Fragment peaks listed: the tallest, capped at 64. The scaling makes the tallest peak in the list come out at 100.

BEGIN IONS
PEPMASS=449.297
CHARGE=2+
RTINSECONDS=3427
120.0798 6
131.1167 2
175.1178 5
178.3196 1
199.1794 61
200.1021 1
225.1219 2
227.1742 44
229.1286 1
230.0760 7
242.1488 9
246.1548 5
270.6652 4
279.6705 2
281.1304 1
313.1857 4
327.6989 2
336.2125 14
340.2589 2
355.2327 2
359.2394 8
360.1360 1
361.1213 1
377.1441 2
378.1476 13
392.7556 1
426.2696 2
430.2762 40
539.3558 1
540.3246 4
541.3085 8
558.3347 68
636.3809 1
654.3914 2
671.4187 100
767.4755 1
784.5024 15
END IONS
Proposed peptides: {"LLIQAIAR": 0.99}
Mods: none | Molecular formula: C41H76N12O10 | Calculated monoisotopic mass: 896.5807 Da | Matched intensity: 90% | Cleavages seen: 7 of 7 | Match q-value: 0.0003
Labelled peaks: 175.1178 (y1), 246.1548 (y2), 359.2394 (y3), 430.2762 (y4), 558.3347 (y5), 279.6705 (y5²⁺), 671.4187 (y6), 336.2125 (y6²⁺), 784.5024 (y7), 392.7556 (y7²⁺), 227.1742 (b2), 340.2589 (b3), 539.3558 (b5), 229.1286 (y2-NH3), 541.3085 (y5-NH3), 654.3914 (y6-NH3), 327.6989 (y6-NH3²⁺), 767.4755 (y7-NH3), 199.1794 (a2), 200.1021 (int(QA)), 242.1488 (int(IQ)), 313.1857 (int(IQA)), 355.2327 (int(LIQ)), 426.2696 (int(LIQA))

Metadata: Species in the dataset: Yarrowia lipolytica and Rhodotorula toruloides. Sample conditions: strain: IFO0880; material: cells; method: label-free data-dependent acquisition, Orbitrap Fusion Lumos. The proteins underwent trypsin digestion. How were the ions fragmented? By HCD.